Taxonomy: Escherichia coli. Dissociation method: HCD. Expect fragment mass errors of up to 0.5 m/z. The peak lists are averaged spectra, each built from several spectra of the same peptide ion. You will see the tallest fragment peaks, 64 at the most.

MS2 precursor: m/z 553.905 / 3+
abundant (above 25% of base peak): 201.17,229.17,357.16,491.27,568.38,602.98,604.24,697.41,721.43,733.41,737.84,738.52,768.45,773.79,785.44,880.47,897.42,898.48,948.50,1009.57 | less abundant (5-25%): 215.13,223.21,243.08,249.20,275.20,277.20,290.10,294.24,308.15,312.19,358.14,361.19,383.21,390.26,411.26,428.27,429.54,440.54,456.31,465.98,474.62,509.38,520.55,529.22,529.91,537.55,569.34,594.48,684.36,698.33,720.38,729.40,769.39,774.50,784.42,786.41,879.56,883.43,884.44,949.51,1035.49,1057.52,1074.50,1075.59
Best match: E(-18.01)MNVFC(+57.02)EAEGQAHR
Estimated confidence: high, 99%
Chemical formula: C68H102N22O23S2
Matched intensity: 33%
Bonds covered: 10 of 13
Taxon: Escherichia coli
Order not shown by the fragments: E1-M2, G10-Q11, H13-R14
Marked peaks:
215.13	a2
243.08	b2
294.24	y2-H2O
312.19	y2
357.16	b3
358.14	b3 isotope
383.21	y3
428.27	a4
456.31	b4
529.22	y9^2+
568.38	y5
569.34	y5 isotope
602.98	y10^2+
697.41	y6
698.33	y6 isotope
768.45	y7
769.39	y7 isotope
897.42	y8
898.48	y8 isotope
1057.52	y9